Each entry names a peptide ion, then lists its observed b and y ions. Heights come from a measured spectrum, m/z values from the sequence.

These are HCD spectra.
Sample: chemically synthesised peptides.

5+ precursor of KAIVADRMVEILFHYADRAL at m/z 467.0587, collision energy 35
'132.102': 9 <y1>
'200.139': 11 <b2>
'313.223': 34 <b3>
'359.240': 12 <y3>
'377.732': 28 <b7²⁺>
'412.292': 20 <b4>
'423.217': 89 <y7²⁺>
'443.252': 26 <b8²⁺>
'474.267': 7 <y4>
'492.787': 24 <b9²⁺>
'496.751': 47 <y8²⁺>
'545.304': 42 <y5>
'553.293': 41 <y9²⁺>
'557.308': 46 <b10²⁺>
'609.835': 16 <y10²⁺>
'613.850': 7 <b11²⁺>
'616.986': 10 <y15³⁺>
'640.665': 19 <y16³⁺>
'674.356': 9 <y11²⁺>
'708.367': 100 <y6>
'710.382': 5 <b18³⁺>
'845.426': 35 <y7>
'885.497': 4 <b8>
'992.495': 12 <y8>
'1113.609': 4 <b10>

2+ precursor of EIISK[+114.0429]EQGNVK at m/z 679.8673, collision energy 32
'147.113': 12 <y1>
'243.134': 51 <b2>
'246.181': 7 <y2>
'343.198': 1 <b5²⁺>
'356.218': 5 <b3>
'360.224': 4 <y3>
'417.246': 23 <y4>
'458.746': 9 <y7²⁺>
'502.262': 32 <y8²⁺>
'545.304': 18 <y5>
'558.804': 24 <y9²⁺>
'615.346': 2 <y10²⁺>
'674.347': 42 <y6>
'916.485': 25 <y7>
'942.489': 1 <b7>
'1003.517': 100 <y8>
'1116.601': 47 <y9>

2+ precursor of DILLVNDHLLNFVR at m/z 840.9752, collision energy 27
'175.119': 17 <y1>
'229.118': 49 <b2>
'274.187': 6 <y2>
'342.202': 100 <b3>
'421.256': 9 <y3>
'449.767': 3 <y7²⁺>
'455.286': 57 <b4>
'507.280': 1 <y8²⁺>
'535.299': 19 <y4>
'554.355': 14 <b5>
'564.301': 14 <y9²⁺>
'613.836': 34 <y10²⁺>
'648.383': 21 <y5>
'670.378': 52 <y11²⁺>
'704.385': 1 <b12²⁺>
'726.920': 56 <y12²⁺>
'761.467': 16 <y6>
'783.462': 14 <y13²⁺>
'898.526': 25 <y7>
'920.484': 8 <b8>
'1013.553': 16 <y8>
'1033.568': 8 <b9>
'1127.596': 62 <y9>
'1146.652': 6 <b10>
'1226.664': 43 <y10>
'1260.695': 3 <b11>
'1339.748': 17 <y11>
'1407.763': 2 <b12>
'1452.832': 5 <y12>
'1506.832': 4 <b13>

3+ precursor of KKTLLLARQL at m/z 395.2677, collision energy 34
'129.102': 18 <b2²⁺>
'132.102': 6 <y1>
'236.168': 1 <b4²⁺>
'257.197': 10 <b2>
'260.160': 4 <y2>
'292.710': 3 <b5²⁺>
'300.695': 3 <y5²⁺>
'358.245': 2 <b3>
'416.262': 14 <y3>
'462.821': 2 <b8²⁺>
'471.329': 10 <b4>
'487.299': 100 <y4>
'584.413': 11 <b5>
'600.383': 59 <y5>
'713.467': 4 <y6>

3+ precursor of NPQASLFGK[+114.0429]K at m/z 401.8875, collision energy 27
'147.113': 9 <y1>
'195.129': 4 <y2²⁺>
'212.103': 7 <b2>
'223.640': 3 <y3²⁺>
'297.174': 14 <y4²⁺>
'340.162': 15 <b3>
'353.716': 3 <y5²⁺>
'389.251': 71 <y2>
'397.232': 4 <y6²⁺>
'411.199': 16 <b4>
'432.751': 4 <y7²⁺>
'446.272': 100 <y3>
'498.231': 34 <b5>
'545.306': 59 <y9²⁺>
'593.341': 78 <y4>
'611.315': 12 <b6>
'706.425': 8 <y5>
'793.457': 7 <y6>
'864.494': 6 <y7>
'992.552': 2 <y8>

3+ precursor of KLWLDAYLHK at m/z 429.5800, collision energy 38
'142.589': 1 <y2²⁺>
'147.113': 17 <y1>
'199.132': 6 <y3²⁺>
'242.186': 11 <b2>
'280.663': 4 <y4²⁺>
'284.172': 100 <y2>
'316.182': 3 <y5²⁺>
'397.256': 33 <y3>
'428.266': 26 <b3>
'541.350': 12 <b4>
'560.319': 25 <y4>
'631.356': 18 <y5>
'656.377': 10 <b5>
'727.414': 4 <b6>
'746.383': 15 <y6>
'859.467': 7 <y7>

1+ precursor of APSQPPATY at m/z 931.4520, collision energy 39
'169.097': 11 <b2>
'182.081': 1 <y1>
'256.129': 3 <b3>
'283.129': 8 <y2>
'354.166': 1 <y3>
'384.188': 8 <b4>
'451.219': 15 <y4>
'481.241': 2 <b5>
'548.271': 100 <y5>
'578.293': 1 <b6>

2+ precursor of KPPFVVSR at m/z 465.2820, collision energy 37
'175.119': 9 <y1>
'226.155': 8 <b2>
'262.151': 3 <y2>
'352.708': 31 <y6²⁺>
'361.219': 8 <y3>
'401.235': 38 <y7²⁺>
'460.288': 19 <y4>
'607.356': 25 <y5>
'704.409': 100 <y6>
'801.462': 18 <y7>